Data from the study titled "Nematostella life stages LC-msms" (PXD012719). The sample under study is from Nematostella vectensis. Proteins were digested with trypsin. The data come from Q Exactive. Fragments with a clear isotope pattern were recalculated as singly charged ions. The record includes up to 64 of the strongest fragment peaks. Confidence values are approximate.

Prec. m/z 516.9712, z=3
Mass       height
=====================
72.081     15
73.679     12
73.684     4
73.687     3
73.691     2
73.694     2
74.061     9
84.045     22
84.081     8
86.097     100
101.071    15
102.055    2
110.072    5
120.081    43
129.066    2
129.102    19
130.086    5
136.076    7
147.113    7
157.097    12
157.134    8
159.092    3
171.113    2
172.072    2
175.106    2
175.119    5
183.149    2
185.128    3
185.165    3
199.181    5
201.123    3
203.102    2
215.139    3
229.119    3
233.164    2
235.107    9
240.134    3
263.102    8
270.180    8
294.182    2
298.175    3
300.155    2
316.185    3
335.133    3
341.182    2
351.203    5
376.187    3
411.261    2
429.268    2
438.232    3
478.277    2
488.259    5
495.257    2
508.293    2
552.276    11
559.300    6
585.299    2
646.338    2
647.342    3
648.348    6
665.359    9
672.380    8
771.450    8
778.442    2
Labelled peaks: y1 +K = 147.113; y1^2 = 74.061; y4 +NYA = 495.257; y5 +G = 552.276; y6 +I = 665.359; y7 +L = 778.442; b2 +TT = 203.102; b3 +I = 316.185; b4 +I = 429.268; b7 +LTQ = 771.450; y1-H2O = 129.102; y1-NH3 = 130.086; y2-NH3 = 201.123; b3-H2O = 298.175; b4-H2O = 411.261; a2 = 175.106; int(GNY) = 335.133; immonium Q-NH3 = 84.045; immonium K-NH3 = 84.081; immonium L/I = 86.097; immonium Q = 101.071; immonium Y = 136.076
Matches: {"TTIILTQLIGNYAK": "99%"}
Modifications: none; Molecular formula: C71H121N17O21; Precursor mass error: -0.3 ppm; Bond coverage: 8 of 13; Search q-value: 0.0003; Precursor neutral mass: 1547.892 Da; Stretches of unproven order: L5-Q7, N11-A13